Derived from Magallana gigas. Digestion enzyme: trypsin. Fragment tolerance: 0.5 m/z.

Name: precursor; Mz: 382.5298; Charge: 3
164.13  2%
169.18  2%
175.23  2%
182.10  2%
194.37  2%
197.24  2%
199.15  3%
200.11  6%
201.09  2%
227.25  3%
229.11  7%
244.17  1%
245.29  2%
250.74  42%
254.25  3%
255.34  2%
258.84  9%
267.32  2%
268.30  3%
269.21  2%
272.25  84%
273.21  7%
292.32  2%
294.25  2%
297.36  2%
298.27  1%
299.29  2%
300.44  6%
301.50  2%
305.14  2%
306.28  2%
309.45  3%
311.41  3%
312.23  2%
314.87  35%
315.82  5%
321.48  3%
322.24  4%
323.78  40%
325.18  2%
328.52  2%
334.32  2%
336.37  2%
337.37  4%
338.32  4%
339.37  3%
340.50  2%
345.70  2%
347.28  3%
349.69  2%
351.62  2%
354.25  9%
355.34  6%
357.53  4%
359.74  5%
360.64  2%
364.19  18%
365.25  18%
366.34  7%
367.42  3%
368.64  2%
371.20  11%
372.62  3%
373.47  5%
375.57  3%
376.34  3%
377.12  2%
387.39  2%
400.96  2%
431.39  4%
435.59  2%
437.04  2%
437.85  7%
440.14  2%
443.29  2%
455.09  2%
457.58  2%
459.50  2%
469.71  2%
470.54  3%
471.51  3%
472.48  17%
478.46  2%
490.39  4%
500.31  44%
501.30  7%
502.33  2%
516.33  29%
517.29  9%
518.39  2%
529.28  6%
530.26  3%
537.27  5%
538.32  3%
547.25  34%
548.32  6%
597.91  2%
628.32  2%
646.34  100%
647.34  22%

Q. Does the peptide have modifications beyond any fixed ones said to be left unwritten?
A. Modifications to report: none.

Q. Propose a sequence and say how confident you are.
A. HFFDVIDPR [0.98]

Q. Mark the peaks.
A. 250.74 y4^2, 272.25 y2, 314.87 b5-H2O^2, 323.78 b5^2, 371.20 b6-H2O^2, 500.31 y4, 501.30 y4 13C, 547.25 b4, 548.32 b4 13C, 646.34 b5, 647.34 b5 13C